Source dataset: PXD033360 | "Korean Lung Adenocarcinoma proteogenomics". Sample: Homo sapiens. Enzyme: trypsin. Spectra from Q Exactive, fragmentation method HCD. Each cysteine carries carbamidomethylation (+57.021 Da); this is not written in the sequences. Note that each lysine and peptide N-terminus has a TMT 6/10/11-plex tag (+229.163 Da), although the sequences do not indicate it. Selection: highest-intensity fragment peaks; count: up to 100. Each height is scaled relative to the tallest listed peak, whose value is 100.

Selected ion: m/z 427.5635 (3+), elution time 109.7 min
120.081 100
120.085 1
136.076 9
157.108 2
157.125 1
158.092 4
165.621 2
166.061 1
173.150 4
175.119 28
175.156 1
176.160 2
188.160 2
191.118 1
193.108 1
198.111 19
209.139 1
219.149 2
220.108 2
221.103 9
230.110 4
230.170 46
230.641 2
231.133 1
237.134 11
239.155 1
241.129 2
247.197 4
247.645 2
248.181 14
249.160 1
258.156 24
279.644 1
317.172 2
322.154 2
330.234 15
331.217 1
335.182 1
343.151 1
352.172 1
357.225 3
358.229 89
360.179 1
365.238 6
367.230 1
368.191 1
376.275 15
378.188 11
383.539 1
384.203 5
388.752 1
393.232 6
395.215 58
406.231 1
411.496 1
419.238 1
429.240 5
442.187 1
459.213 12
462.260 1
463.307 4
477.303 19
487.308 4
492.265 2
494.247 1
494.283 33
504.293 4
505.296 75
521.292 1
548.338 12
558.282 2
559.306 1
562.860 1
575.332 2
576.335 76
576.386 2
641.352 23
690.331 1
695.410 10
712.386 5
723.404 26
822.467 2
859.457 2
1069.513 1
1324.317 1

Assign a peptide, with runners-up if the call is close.
QFAFVHM(+15.99)R
Assignment confidence: 99%
Close rivals: n/a

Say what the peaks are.
175.119 (y1 +R); 322.154 (y2 +M(+15.99)); 459.213 (y3 +H); 230.110 (y3++); 558.282 (y4 +V); 279.644 (y4++); 358.229 (b1 +Q); 505.296 (b2 +F); 576.335 (b3 +A); 723.404 (b4 +F); 822.467 (b5 +V); 157.108 (y1-H2O); 158.092 (y1-NH3); 258.156 (y2-CH4SO); 395.215 (y3-CH4SO); 442.187 (y3-NH3); 198.111 (y3-CH4SO++); 494.283 (y4-CH4SO); 247.645 (y4-CH4SO++); 641.352 (y5-CH4SO); 712.386 (y6-CH4SO); 859.457 (y7-CH4SO); 559.306 (b3-NH3); 330.234 (a1); 477.303 (a2); 548.338 (a3); 695.410 (a4); 406.231 (parent-CH4SO+++); 209.139 (internal-VH-CO); 237.134 (internal-VH); 384.203 (internal-FVH); 120.081 (immonium F); 230.170 (cleaved tag)